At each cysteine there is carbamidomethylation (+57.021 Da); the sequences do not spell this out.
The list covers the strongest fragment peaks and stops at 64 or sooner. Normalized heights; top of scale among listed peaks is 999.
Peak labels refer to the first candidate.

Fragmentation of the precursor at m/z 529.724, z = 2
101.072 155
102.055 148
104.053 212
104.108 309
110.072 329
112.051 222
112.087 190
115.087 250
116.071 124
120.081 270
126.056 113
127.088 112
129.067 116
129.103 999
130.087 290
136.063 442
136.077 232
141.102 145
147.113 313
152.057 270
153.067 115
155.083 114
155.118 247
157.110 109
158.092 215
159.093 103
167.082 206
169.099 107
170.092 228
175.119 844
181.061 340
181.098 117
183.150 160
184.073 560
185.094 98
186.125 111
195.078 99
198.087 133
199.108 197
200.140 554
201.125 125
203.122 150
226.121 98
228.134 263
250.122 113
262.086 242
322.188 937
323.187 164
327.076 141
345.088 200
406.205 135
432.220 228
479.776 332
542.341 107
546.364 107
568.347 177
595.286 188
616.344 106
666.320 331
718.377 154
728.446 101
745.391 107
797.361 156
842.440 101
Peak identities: y1 +R = 175.119, y2 +F = 322.188, y5 +ASD = 595.286, y6 +A = 666.320, y7 +M = 797.361, b2 +NM[+15.9949] = 262.086, y1-H2O = 157.110, y1-NH3 = 158.092, b2-CH4SO = 198.087, M immonium = 104.053, R-NH3 immonium = 112.087, F immonium = 120.081
Rank 1: NM[+15.9949]MAASDFR 98%
Chemical formula: C42H67N13O15S2
Theoretical neutral mass: 1057.4321 Da
Bonds covered: 5 of 8
Protein: Tubulin beta chain (tub-2, P05220)

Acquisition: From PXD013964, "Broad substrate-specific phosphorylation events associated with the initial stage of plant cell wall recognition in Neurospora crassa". This one is from Neurospora crassa. Digestion of the proteins employed trypsin. Source instrument: Q Exactive.